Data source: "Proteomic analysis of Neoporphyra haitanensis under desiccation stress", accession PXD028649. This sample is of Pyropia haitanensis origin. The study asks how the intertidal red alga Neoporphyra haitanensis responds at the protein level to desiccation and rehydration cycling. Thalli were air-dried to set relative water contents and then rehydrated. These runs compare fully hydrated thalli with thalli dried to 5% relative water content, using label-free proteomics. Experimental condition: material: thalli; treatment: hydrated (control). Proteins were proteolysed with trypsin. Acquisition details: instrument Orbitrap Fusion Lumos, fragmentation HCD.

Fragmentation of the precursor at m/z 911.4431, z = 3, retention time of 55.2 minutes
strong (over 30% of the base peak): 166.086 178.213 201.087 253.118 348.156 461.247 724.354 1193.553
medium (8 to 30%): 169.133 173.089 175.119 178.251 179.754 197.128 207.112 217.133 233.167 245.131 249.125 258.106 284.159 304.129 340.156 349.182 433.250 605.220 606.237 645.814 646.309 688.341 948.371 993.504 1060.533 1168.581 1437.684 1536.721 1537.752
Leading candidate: AEFIKPYNDDPFVGNLSTPVSTSSF
Estimated confidence: probable
Elemental formula: C125H182N28O41; Theoretical neutral mass: 2731.3017 Da; Precursor mass error: +2.1 ppm; Intensity explained: 64%; Cleavages seen: 11 of 24; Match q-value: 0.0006; Observed mass: 2731.307 Da; Peptide ends: one end was not made by the enzyme
Matched peaks:
| m/z | ion |
|---|---|
| 166.086 | y1 |
| 169.133 | int PV-CO |
| 173.089 | a2 |
| 197.128 | int PV |
| 201.087 | b2 |
| 217.133 | int PF-CO |
| 245.131 | int PF |
| 253.118 | y2 |
| 284.159 | int PVS |
| 340.156 | y3 |
| 348.156 | b3 |
| 433.250 | a4 |
| 461.247 | b4 |
| 605.220 | int PYNDD |
| 645.814 | b11++ |
| 724.354 | y7 |
| 1193.553 | b10 |
| 1437.684 | b12 |
| 1536.721 | b13 |